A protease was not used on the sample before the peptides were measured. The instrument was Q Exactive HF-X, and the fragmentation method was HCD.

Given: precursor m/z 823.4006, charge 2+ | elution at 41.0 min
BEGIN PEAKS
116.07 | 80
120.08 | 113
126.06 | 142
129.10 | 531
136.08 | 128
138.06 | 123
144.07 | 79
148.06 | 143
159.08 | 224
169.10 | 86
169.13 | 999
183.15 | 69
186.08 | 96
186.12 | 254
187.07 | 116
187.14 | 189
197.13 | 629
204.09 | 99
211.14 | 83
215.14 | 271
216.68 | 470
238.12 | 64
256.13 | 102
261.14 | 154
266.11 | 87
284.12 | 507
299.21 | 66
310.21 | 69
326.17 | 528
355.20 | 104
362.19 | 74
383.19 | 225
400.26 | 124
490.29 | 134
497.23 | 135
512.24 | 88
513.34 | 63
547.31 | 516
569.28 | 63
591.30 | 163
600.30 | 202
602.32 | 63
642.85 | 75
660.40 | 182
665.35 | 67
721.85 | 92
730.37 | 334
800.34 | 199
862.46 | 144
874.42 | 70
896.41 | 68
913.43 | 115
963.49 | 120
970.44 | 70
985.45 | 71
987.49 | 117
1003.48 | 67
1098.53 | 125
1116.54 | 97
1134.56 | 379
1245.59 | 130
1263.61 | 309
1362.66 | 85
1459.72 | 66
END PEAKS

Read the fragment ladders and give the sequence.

The neutral mass is 1644.787 Da for the 2+ precursor at m/z 823.4006.

Take water plus a proton (19.018) as the start and read the y series from the C-terminus:
y1 148.06: +129.04 = E
y2 261.14: +113.08 = L/I
y3 362.19: +101.05 = T
y4 490.29: +128.10 = K
y5 547.31: +57.02 = G
y6 660.40: +113.09 = L/I
y8 862.46: +202.06 = a gap, perhaps A + M, or C + V, or D + S
y9 963.49: +101.03 = T
y11 1134.56: +171.07 = a gap, perhaps G + N
y12 1263.61: +129.05 = E
y13 1362.66: +99.05 = V
y14 1459.72: +97.06 = P
Delta (MH+ - last y): 186.07 = a gap, perhaps W, or A + D, or E + G

b-ion ladder, read starting at the N-terminus, from a single proton (1.007):
b? 187.07: +186.06 = a gap, perhaps W, or A + D, or E + G
b? 284.12: +97.05 = P
b? 383.19: +99.07 = V
b? 512.24: +129.05 = E

Reading, N- to C-terminus: <gap 186.06>PVE<gap 171.07>T<gap 202.06>LGKTLE (unresolved stretches are given as masses). Any L could be I.

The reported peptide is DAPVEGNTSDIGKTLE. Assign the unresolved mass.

Gap 186.06 -> DA (186.064)
Gap 171.07 -> GN (171.064)
Gap 202.06 -> SD (202.059)
Whole peptide: calculated 1644.784 Da, measured 1644.787.

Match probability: 99%
Peak labels:
y1	148.06
y2	261.14
y3	362.19
y4	490.29
y5	547.31
y6	660.40
y8	862.46
y9	963.49
y11	1134.56
y12	1263.61
y13	1362.66
y14	1459.72
y14(2+)	730.37
b2	187.07
b3	284.12
b4	383.19
b5	512.24
y11-H2O	1116.54
y12-H2O	1245.59
y14-NH3(2+)	721.85
b3-H2O	266.11
a2	159.08
a3	256.13
a4	355.20
internal IGK	299.21
internal PVE	326.17
internal IGKT	400.26
internal PVEGN	497.23